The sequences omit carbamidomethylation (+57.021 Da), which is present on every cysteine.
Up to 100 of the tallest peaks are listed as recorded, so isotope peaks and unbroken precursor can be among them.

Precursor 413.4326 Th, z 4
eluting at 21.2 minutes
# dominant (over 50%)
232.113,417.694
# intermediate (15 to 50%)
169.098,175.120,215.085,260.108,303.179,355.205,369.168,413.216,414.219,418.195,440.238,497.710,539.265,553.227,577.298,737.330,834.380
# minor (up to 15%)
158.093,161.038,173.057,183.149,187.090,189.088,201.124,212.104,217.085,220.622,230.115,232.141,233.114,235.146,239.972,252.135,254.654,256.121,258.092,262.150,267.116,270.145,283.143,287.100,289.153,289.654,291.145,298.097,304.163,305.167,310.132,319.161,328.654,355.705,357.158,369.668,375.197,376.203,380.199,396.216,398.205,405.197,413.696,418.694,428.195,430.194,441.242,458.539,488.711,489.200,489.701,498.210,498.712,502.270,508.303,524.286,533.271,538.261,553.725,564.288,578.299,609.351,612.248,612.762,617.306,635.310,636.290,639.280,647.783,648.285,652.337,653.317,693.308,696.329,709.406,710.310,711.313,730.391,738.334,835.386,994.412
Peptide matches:
1. CVPATQCPCHHAGR (prob. 0.99)
Chemical formula: C65H103N25O20S3 | Calculated monoisotopic mass: 1649.6973 Da | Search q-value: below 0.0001 | Protein: Hemocytin (P98092) | Observed mass: 1649.701 Da | Order not fixed by the main ion series: C1-V2, T5-Q6
Ions assigned: 158.09: y1-NH3 | 169.10: internal PA | 175.12: y1 | 212.10: internal TQ-H2O | 220.62: y4 2+ | 230.12: internal TQ | 232.11: a2 | 232.14: y2 | 233.11: a2 iso1 | 252.14: internal PAT-H2O | 258.09: internal CP | 260.11: b2 | 270.15: internal PAT | 289.15: y5 2+ | 289.65: y5 2+ iso1 | 298.10: internal CH | 303.18: y3 | 357.16: b3 | 369.17: y6 2+ | 369.67: y6 2+ iso1 | 398.21: internal PATQ | 417.69: y7 2+ | 418.20: y7 2+ iso1 | 418.69: y7 2+ iso2 | 428.20: b4 | 440.24: y4 | 441.24: y4 iso1 | 489.20: y8-NH3 2+ | 489.70: y8-NH3 2+ iso1 | 497.71: y8 2+ | 498.21: y8 2+ iso1 | 498.71: y8 2+ iso2 | 553.23: y9-NH3 2+ | 553.73: y9-NH3 2+ iso1 | 577.30: y5 | 578.30: y5 iso1 | 647.78: y11 2+ | 648.29: y11 2+ iso1 | 737.33: y6 | 738.33: y6 iso1 | 834.38: y7 | 835.39: y7 iso1 | 994.41: y8

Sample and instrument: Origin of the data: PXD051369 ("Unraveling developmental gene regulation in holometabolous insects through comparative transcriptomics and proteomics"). The sample is from Bombyx mori. Sample conditions: material: whole animal; time: pupa, day 3 post-pupation; stage: pupa. The protease here was trypsin. How were the spectra acquired? On Orbitrap Exploris 480, using HCD.